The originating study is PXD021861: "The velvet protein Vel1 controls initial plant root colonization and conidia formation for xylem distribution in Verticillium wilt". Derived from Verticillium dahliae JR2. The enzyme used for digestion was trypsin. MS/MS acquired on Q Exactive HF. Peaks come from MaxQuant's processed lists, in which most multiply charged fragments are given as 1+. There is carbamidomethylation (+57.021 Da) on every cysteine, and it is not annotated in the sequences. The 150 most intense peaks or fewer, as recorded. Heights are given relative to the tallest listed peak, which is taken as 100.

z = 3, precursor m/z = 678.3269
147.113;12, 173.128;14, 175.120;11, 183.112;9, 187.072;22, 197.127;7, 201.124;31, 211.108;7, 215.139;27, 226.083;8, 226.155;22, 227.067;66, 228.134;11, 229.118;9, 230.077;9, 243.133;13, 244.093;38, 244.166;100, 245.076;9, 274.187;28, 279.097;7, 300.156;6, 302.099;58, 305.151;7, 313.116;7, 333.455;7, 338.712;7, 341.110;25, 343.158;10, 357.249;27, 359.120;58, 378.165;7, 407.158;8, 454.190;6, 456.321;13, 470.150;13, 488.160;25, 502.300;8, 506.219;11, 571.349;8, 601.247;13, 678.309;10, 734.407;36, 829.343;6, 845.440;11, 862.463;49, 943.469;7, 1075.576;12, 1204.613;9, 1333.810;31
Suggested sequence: (ac)-SDGGEIEVENVQYDVLPK (0.99)
Modifications: acetylation on the N-terminus | Molecular formula: C88H137N21O34 | Precursor mass error: -2.4 ppm | Explained intensity: 83% | Backbone bonds with an ion: 14 of 17 | Source protein: Small ribosomal subunit protein uS7 domain-containing protein (BJF96_g4086, A0A2J8ECA0) | Protein's organism: Verticillium dahliae | Stretches of unproven order: S1-D2, E7-V8, N10-V11
Peaks accounted for:
- y2, 244.166
- b2-H2O, 227.067
- b3, 302.099
- b4, 359.120
- y7, 862.463
- internal EN, 244.093
- y6, 734.407
- internal EV-CO, 201.124
- y3, 357.249
- internal EI-CO, 215.139
- b5, 488.160
- b4-H2O, 341.110
- y2-H2O, 226.155
- internal GE, 187.072
- y4, 456.321
- internal EI, 243.133
- b6, 601.247
- b5-H2O, 470.150
- y1, 147.113
- y9, 1075.576
- y7-NH3, 845.440
- internal VQ, 228.134
- internal VEN, 343.158
- internal DGG, 230.077
- y10, 1204.613
- b2, 245.076
- internal EV, 229.118
- internal EN-H2O, 226.083
- internal QYD, 407.158
- y5, 571.349
- internal YDV, 378.165
- internal EV-H2O, 211.108
- y17-H2O++, 943.469
- internal YD, 279.097
- internal GEI, 300.156
- b8, 829.343